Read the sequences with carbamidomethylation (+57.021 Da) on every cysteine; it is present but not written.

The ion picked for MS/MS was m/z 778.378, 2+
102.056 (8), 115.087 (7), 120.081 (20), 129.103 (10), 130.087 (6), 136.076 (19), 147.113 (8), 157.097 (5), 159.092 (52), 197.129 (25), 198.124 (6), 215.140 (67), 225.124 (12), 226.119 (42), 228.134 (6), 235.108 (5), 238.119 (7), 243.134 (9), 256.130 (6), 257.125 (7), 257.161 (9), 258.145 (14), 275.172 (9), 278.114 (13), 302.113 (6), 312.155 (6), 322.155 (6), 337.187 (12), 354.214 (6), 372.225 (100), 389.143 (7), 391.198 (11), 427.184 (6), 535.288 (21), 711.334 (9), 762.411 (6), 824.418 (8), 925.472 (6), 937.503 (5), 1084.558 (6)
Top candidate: ELSDWYNLYPQK 99%
Mods: none
Formula: C73H102N16O22
Calculated mass: 1554.7355 Da
Share of listed intensity explained: 78%
Bond coverage: 7 of 11
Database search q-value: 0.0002
Protein match: Alpha-1,4 glucan phosphorylase (HMPREF9195_00355, A0AA87NN68)
Location: 443-454
Residues whose order the peaks leave open: E1-L2, S3-W5, N7-L8
Peak labels: 372.225 [y3], 215.140 [a2], 159.092 [immonium W], 226.119 [int(PQ)], 535.288 [y4], 136.076 [immonium Y], 258.145 [y2-NH3], 278.114 [int(YN)], 225.124 [b2-H2O], 391.198 [int(YNL)], 129.103 [y1-H2O], 257.161 [y2-H2O], 275.172 [y2], 243.134 [b2], 102.056 [a1], 147.113 [y1], 389.143 [int(SDW)], 130.087 [y1-NH3], 427.184 [b4-H2O], 762.411 [y6], 302.113 [int(DW)], 228.134 [int(NL)], 925.472 [y7], 354.214 [y3-H2O], 198.124 [int(PQ-CO)], 312.155 [b3-H2O]

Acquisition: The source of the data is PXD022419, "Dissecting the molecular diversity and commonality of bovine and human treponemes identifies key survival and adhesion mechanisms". Experimental condition: material: cell pellet. Protease: trypsin. The mass spectrometer used for acquisition was Q Exactive.